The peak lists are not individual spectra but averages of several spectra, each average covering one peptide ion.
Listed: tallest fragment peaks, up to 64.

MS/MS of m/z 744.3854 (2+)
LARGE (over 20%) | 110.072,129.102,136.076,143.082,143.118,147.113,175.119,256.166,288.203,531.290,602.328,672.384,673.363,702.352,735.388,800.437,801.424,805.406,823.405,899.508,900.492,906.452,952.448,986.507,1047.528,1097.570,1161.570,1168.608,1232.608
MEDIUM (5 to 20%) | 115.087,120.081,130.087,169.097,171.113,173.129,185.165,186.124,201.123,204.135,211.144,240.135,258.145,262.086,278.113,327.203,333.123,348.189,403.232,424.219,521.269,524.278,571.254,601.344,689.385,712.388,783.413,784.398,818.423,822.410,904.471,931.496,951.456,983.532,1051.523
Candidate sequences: {"AALANM[Oxidation]VQAAQN[Deamidated]LR": "99%"}
Modified residues: oxidation on M6 and deamidation on N12
Chemical formula: C61H106N20O21S
Cleavages seen: 12 of 13
Fragment assignments:
mz,ion
115.087,a2+
143.082,b2+
175.119,y1+
256.166,b3+
262.086,NM[Oxidation] internal
288.203,y2+
327.203,b4+
333.123,ANM[Oxidation] internal
403.232,y3+
424.219,b5-NH3+
524.278,b6-CH4SO+
531.290,y4+
571.254,b6-NH3+
602.328,y5+
673.363,y6+
712.388,parent-CH4SO++
735.388,parent-H2O++
784.398,y7-NH3+
801.424,y7+
900.492,y8+
983.532,y9-CH4SO+
1047.528,y9+
1097.570,y10-CH4SO+
1161.570,y10+
1168.608,y11-CH4SO+
1232.608,y11+

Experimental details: Species: Escherichia coli. Precursor fragmentation: HCD.